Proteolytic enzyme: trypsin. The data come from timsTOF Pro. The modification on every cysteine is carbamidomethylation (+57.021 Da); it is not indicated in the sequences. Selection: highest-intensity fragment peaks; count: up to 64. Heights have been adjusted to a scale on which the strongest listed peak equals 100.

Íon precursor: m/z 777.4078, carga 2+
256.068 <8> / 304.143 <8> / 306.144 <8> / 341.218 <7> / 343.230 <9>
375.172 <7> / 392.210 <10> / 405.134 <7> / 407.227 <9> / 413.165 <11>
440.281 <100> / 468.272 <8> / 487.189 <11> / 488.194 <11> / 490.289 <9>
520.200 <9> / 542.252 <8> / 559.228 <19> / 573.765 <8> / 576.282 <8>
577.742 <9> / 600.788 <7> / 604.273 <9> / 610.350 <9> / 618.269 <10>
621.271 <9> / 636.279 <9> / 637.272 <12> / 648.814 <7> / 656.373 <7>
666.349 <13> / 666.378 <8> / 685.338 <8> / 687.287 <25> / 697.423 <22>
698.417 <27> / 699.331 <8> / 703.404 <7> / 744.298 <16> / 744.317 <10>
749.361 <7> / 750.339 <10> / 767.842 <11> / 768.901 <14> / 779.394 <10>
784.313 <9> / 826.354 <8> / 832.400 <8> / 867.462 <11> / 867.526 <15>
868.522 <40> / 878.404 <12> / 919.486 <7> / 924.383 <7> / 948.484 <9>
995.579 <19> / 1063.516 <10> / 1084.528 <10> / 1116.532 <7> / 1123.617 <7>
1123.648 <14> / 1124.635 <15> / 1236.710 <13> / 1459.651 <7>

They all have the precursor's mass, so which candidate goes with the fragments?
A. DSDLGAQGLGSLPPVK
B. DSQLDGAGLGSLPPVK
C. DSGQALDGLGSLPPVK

(A)
Matched b and y ions per candidate: 11 for A, 8 for B and 6 for C.

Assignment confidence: very high
Peak labels:
343.230: y3
413.165: b4-H2O
440.281: y4
488.194: b5
559.228: b6
610.350: y13-NH3 2+
687.287: b7
697.423: y7
744.317: b8
768.901: parent-NH3 2+
867.526: y9
995.579: y10
1123.648: y12
1236.710: y13